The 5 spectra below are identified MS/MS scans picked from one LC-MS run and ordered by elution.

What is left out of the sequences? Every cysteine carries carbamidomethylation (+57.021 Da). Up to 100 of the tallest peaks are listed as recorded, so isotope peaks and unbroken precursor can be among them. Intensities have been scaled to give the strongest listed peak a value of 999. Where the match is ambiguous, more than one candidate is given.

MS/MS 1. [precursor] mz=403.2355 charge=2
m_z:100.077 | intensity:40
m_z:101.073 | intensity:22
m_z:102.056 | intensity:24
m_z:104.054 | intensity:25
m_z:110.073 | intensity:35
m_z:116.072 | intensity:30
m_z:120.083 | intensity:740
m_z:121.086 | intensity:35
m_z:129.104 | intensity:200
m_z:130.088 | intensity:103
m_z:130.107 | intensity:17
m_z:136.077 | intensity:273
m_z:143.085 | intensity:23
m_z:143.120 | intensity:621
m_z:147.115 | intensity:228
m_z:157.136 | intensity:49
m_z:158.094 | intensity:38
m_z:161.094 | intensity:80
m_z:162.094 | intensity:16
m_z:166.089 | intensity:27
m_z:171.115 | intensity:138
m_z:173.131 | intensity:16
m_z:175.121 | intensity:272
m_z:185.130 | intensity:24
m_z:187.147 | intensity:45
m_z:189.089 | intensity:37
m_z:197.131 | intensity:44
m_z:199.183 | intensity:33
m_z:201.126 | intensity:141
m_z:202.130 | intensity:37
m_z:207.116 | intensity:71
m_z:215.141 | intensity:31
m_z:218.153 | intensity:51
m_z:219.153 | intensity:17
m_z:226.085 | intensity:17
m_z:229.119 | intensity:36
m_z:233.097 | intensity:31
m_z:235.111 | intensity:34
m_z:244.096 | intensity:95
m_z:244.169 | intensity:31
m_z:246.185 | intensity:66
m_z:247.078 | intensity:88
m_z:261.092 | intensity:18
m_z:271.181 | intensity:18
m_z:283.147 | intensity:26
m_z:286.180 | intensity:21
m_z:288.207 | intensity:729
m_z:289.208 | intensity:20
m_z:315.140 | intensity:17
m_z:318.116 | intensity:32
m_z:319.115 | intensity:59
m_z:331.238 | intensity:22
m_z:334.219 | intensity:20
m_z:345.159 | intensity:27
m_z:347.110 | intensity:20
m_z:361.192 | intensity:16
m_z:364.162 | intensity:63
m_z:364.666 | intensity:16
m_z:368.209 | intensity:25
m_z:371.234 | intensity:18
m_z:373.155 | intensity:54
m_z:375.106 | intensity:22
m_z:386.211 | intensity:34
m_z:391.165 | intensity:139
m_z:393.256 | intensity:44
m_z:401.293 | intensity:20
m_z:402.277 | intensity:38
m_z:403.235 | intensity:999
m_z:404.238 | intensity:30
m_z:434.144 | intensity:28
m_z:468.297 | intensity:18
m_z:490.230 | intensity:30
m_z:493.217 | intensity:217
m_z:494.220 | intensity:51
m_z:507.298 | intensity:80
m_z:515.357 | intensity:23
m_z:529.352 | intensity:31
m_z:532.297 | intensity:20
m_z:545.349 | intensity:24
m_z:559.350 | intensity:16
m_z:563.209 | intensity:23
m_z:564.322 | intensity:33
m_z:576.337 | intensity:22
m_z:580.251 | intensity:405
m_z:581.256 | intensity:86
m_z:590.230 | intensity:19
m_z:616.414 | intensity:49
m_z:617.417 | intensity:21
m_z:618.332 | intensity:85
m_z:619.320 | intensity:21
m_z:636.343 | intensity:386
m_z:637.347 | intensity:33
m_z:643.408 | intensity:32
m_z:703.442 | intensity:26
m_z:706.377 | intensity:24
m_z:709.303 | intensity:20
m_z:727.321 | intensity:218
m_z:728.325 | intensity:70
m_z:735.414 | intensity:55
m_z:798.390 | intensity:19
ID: VM[+15.9949]IEVAK
Conf.: 90%
Calculated mass: 804.4415 Da
Bonds covered: 4 of 6
Assigned peaks:
y_1 +K	147.12
y_2 +A	218.15
y_5 +IEV	559.35
y_6 +M[+15.9949]	706.38
y_1-17	130.09
y_2-17	201.13
immonium E	102.06
immonium M	104.05
y_2-17 13C	202.13

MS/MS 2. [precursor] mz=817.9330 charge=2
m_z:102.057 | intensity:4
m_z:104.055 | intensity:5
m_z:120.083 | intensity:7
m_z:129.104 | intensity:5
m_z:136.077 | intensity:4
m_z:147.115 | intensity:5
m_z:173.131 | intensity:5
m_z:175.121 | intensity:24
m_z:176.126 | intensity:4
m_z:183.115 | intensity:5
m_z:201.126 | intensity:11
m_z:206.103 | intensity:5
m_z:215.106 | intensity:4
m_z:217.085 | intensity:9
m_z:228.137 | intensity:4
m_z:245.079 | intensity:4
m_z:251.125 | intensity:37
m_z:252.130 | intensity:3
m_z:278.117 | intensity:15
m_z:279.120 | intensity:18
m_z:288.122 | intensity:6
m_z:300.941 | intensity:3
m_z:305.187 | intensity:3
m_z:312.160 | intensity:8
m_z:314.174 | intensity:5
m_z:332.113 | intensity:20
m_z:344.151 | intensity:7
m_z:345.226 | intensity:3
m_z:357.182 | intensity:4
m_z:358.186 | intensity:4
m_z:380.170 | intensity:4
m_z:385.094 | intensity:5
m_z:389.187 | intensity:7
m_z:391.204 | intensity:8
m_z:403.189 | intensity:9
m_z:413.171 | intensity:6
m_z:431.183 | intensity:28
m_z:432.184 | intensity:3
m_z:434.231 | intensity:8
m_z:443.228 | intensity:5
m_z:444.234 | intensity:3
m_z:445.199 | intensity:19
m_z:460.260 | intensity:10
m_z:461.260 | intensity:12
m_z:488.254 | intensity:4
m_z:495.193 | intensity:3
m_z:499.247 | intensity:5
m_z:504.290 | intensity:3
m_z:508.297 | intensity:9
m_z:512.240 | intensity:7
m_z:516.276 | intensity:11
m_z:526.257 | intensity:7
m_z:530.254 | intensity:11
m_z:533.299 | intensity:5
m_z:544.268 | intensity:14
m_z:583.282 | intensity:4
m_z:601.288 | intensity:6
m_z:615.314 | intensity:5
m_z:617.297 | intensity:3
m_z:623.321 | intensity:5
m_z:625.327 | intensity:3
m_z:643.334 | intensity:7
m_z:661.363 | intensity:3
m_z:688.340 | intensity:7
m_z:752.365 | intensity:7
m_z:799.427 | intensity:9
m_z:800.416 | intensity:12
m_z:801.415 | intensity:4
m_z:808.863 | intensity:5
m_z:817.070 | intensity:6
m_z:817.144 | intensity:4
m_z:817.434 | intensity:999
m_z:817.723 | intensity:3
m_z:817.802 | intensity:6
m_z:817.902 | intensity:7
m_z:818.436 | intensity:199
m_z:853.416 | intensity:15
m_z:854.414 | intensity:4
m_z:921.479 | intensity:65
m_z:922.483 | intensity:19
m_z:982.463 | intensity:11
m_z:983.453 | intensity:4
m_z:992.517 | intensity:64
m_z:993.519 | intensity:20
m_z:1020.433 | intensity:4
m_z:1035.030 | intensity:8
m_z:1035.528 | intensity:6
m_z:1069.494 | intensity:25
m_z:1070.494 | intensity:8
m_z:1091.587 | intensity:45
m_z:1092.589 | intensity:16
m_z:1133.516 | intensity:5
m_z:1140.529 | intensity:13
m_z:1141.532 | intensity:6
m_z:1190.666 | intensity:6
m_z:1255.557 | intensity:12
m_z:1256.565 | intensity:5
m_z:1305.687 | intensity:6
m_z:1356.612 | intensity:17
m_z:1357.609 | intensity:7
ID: ISEDVVAPYQVEASK
Conf.: 99%
Calculated mass: 1633.8199 Da
Bonds covered: 11 of 14
Assigned peaks:
y_1 +K	147.12
y_3 +AS	305.19
y_4 +E	434.23
y_5 +V	533.30
y_6 +Q	661.36
y_8 +PY	921.48
y_9 +A	992.52
y_10 +V	1091.59
y_11 +V	1190.67
y_12 +D	1305.69
b_2 +IS	201.13
b_4 +ED	445.20
b_5 +V	544.27
b_6 +V	643.33
y_1-18	129.10
y_5-17	516.28
y_9-17^2+	488.25
b_2-18	183.12
b_3-18	312.16
b_5-18	526.26
b_6-18	625.33
a_2	173.13
internal EAS	288.12
internal DVV	314.17
internal SED	332.11
internal EDV	344.15
internal QVE	357.18
internal PYQ	389.19
internal YQV	391.20
internal SEDV	431.18
internal PYQVE	617.30
internal PYQVEA	688.34
immonium E	102.06
immonium Y	136.08
internal SEDV 13C	432.18
y_8 13C	922.48
y_9 13C	993.52
y_10 13C	1092.59
Apparently also in the isolation window: MFTDASETEDYAVR (2+), giving y_1 175.12, b_2 279.12, y_3 345.23, b_3 380.17, y_4 508.30, y_5 623.32, y_6 752.37, y_7 853.42, y_8 982.46, y_9 1069.49, y_10 1140.53, y_11 1255.56, y_12 1356.61

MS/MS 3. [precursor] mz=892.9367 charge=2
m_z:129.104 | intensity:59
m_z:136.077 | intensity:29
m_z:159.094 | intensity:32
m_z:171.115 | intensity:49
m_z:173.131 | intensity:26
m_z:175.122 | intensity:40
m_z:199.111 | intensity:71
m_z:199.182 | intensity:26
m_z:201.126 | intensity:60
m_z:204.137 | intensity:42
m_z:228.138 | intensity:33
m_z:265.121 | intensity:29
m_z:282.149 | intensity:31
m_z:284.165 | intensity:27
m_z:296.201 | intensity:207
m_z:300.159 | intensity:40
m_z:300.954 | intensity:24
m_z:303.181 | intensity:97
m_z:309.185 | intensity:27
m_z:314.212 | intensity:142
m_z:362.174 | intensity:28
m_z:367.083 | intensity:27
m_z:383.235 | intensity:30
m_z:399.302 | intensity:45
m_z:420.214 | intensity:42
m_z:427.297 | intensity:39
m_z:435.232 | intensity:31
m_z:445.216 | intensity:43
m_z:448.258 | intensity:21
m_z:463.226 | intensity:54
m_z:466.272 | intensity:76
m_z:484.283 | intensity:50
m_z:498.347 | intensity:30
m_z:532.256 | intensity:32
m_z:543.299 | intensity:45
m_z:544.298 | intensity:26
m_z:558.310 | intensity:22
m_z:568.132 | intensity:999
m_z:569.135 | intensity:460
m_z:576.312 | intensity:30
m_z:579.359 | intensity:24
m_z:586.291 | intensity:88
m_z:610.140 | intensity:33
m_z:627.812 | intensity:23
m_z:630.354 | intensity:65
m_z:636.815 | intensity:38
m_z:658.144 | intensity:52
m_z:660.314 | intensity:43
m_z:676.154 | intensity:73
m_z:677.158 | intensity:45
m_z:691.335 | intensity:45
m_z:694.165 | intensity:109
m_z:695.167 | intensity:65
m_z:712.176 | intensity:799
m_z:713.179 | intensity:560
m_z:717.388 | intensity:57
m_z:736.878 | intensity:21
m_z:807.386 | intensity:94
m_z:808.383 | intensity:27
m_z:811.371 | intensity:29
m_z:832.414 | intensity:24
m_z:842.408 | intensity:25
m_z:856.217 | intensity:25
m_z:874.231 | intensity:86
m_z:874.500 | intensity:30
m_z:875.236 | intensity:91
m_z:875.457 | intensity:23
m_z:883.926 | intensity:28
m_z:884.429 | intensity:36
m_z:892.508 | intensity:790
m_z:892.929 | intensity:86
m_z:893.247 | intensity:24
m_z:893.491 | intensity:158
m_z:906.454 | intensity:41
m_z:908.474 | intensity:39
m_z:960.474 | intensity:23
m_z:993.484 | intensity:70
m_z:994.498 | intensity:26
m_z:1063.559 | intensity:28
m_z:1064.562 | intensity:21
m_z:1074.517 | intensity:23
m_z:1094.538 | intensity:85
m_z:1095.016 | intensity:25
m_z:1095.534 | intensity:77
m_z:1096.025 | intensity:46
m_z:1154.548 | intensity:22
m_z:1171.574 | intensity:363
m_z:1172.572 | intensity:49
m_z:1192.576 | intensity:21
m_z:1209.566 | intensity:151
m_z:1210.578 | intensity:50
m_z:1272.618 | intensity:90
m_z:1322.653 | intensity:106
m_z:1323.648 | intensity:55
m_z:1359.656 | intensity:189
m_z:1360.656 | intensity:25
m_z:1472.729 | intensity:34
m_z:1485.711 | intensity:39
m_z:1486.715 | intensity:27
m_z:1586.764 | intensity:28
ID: TPTYLDTSVFQNDQR
Conf.: 99%
Calculated mass: 1783.8377 Da
Bonds covered: 13 of 14
Assigned peaks:
y_1 +R	175.12
y_2 +Q	303.18
y_4 +ND	532.26
y_5 +Q	660.31
y_6 +F	807.39
y_7 +V	906.45
y_8 +S	993.48
y_9 +T	1094.54
y_10 +D	1209.57
y_11 +L	1322.65
y_12 +Y	1485.71
y_13 +T	1586.76
y_14^2+ +P	842.41
b_2 +TP	199.11
b_3 +T	300.16
b_4 +Y	463.23
b_5 +L	576.31
b_6 +D	691.34
b_3-18	282.15
b_4-18	445.22
b_9-18	960.47
a_2	171.12
a_4	435.23
p-18^2+	883.93
p-17^2+	884.43
internal PTY	362.17
immonium Y	136.08
y_6 13C	808.38
y_9 13C	1095.53
y_10 13C	1210.58
y_11 13C	1323.65
y_12 13C	1486.72
Apparently also in the isolation window: LSIISTPNQDSPLSEGK (2+), giving b_2 201.13, y_2 204.14, b_3 314.21, y_4 420.21, b_4 427.30, y_6 630.35, y_7 717.39, y_8 832.41, y_10 1074.52, y_11 1171.57, y_12 1272.62, y_13 1359.66

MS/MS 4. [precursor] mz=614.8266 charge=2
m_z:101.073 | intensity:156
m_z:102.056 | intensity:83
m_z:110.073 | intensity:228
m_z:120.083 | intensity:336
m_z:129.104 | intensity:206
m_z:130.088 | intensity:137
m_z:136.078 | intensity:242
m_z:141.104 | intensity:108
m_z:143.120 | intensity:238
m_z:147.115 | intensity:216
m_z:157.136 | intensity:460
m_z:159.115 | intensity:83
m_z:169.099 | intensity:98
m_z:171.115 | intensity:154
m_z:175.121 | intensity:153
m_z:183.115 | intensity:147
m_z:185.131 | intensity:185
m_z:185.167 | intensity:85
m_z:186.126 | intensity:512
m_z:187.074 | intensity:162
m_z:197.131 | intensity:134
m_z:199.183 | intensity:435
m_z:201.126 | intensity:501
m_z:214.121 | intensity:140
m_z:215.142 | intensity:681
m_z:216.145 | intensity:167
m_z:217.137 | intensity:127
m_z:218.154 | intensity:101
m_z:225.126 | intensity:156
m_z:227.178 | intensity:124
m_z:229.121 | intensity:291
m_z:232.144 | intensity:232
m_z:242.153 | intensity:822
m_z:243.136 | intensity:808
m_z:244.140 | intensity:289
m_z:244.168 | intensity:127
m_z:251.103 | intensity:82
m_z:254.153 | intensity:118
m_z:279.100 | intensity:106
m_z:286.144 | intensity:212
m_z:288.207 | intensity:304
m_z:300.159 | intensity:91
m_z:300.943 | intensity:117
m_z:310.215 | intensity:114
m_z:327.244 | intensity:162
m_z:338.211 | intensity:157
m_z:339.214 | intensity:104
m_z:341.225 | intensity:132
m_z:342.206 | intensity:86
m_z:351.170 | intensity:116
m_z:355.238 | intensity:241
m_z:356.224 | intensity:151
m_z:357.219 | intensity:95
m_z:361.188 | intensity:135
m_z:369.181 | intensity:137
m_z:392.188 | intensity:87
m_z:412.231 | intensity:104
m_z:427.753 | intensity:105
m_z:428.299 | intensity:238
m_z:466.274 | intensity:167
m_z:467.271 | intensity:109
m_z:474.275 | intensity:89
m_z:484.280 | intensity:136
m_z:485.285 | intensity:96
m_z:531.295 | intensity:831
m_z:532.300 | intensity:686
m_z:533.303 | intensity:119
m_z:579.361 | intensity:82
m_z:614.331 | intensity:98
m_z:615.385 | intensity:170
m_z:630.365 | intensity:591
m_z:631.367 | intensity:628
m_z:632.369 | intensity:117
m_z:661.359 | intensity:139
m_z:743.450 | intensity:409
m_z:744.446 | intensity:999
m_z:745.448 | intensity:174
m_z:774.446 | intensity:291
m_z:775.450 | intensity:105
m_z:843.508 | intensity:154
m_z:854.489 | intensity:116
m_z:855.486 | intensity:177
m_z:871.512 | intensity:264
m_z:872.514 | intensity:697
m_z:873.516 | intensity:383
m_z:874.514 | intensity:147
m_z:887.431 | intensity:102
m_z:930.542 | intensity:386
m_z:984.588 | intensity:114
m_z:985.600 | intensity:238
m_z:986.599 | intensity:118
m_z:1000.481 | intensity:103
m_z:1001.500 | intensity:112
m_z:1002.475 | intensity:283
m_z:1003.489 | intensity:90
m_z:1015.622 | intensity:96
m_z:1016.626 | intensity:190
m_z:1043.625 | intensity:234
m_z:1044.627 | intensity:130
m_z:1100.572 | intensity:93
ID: IIDYMVAEFK
Conf.: 90%
Calculated mass: 1227.6209 Da
Bonds covered: 3 of 9
Assigned peaks:
y_1 +K	147.12
y_8	1002.48
b_2 +II	227.18
b_3 +D	342.21
y_1-18	129.10
y_1-17	130.09
a_2	199.18
immonium E	102.06
immonium F	120.08
immonium Y	136.08
Apparently also in the isolation window: ELIQLVGLEGR (2+), giving y_1 175.12, y_2 232.14, b_2 243.14, b_3 356.22, y_3 361.19, y_4 474.28, b_4 484.28, y_5 531.30, y_6 630.37, y_7 743.45, y_8 871.51

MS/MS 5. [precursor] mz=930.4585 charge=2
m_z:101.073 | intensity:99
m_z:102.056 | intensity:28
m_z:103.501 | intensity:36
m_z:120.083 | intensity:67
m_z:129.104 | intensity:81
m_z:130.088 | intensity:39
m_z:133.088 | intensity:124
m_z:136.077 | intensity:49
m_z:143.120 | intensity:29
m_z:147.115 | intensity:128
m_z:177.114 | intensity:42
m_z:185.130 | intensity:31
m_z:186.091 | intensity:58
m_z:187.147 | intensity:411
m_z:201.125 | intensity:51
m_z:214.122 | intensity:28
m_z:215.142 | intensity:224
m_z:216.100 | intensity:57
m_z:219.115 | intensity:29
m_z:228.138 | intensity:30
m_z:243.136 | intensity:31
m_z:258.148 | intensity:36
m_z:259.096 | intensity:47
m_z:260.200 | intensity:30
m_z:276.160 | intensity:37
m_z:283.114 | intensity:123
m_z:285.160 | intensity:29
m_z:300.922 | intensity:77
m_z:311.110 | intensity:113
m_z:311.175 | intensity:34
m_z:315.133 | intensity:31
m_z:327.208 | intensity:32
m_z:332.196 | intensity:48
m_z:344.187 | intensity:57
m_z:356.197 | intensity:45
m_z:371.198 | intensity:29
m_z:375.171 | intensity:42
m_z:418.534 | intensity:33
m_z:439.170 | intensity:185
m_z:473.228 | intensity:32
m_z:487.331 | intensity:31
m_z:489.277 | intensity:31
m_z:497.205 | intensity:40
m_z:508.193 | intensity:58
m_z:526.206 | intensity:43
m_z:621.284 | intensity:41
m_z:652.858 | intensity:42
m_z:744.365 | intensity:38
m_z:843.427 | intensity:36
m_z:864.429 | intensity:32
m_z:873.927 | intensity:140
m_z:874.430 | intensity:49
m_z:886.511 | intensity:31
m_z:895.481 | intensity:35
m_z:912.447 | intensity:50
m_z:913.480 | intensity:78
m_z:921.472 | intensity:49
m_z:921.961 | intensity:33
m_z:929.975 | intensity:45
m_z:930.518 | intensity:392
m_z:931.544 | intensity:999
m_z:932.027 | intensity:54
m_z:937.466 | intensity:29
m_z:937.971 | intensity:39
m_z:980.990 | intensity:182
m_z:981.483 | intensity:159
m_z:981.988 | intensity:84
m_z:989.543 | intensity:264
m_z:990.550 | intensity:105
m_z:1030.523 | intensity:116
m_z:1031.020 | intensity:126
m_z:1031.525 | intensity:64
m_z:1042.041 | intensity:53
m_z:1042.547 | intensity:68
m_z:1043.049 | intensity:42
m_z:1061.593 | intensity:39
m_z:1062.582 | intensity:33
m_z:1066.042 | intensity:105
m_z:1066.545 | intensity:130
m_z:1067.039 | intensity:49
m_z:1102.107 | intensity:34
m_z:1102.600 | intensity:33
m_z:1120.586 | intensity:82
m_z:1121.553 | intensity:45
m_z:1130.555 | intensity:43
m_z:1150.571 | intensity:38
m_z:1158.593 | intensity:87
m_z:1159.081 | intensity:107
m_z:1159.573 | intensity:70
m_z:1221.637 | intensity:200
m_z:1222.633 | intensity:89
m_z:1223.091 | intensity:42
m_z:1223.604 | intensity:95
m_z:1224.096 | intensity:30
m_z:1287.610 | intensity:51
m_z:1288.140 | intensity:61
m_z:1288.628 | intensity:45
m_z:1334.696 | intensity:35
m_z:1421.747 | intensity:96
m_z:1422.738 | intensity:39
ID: M[+15.9949]YQSITMPEFEQLVK
Conf.: 99%
Calculated mass: 1858.8845 Da
Bonds covered: 8 of 14
Assigned peaks:
y_1 +K	147.12
y_4 +QLV	487.33
y_8	989.54
y_9 +M	1120.59
y_10 +T	1221.64
y_12 +SI	1421.75
b_2 +M[+15.9949]Y	311.11
b_3 +Q	439.17
b_4 +S	526.21
y_1-18	129.10
y_1-17	130.09
b_3-64	375.17
b_4-18	508.19
b_5-18	621.28
a_2	283.11
p-17^2+	921.96
internal EQL	371.20
internal PEFEQL	744.37
immonium Q	101.07
immonium E	102.06
immonium F	120.08
immonium Y	136.08
y_8 13C	990.55
y_10 13C	1222.63
y_12 13C	1422.74

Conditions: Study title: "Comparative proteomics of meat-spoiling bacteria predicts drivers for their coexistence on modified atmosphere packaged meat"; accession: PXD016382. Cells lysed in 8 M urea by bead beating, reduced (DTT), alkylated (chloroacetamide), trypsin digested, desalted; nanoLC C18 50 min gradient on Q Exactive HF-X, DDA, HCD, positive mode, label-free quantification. Experimental condition: material: bacterial cells; medium: meat simulation medium; time: exponential growth phase. Protease used: trypsin. MS2 spectra: HCD, acquired on Q Exactive HF-X.